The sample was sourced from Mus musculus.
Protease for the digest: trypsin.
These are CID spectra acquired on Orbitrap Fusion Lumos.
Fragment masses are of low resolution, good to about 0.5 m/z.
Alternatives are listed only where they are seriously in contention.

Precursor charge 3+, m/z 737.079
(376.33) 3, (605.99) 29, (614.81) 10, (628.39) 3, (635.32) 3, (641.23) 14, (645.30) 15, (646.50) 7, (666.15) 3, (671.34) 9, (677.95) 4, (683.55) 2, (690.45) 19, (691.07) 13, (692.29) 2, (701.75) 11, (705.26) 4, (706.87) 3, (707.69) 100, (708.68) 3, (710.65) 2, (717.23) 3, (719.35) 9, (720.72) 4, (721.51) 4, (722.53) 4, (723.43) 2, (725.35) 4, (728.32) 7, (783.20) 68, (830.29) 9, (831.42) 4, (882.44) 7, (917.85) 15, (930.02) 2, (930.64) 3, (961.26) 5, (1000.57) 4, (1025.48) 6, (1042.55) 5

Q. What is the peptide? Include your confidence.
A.
* [TMT6plex]-YVIHTVGPIAVGQPTASQAA, 0.99

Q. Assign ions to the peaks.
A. 783.20 -> b13++, 690.45 -> b11++, 645.30 -> y7, 917.85 -> b16++, 641.23 -> b10++, 719.35 -> b12++, 830.29 -> y9, 646.50 -> y7 isotope, 961.26 -> b17++, 1000.57 -> y11, 376.33 -> y4

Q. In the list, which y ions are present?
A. y4, y7, y9 and y11.

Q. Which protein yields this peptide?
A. ADP-ribose glycohydrolase MACROD1 (Macrod1, Q922B1), residues 220 to 239.

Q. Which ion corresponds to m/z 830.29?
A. m/z 830.29 = y9; the last 9 residues (GQPTASQAA), charge 1+.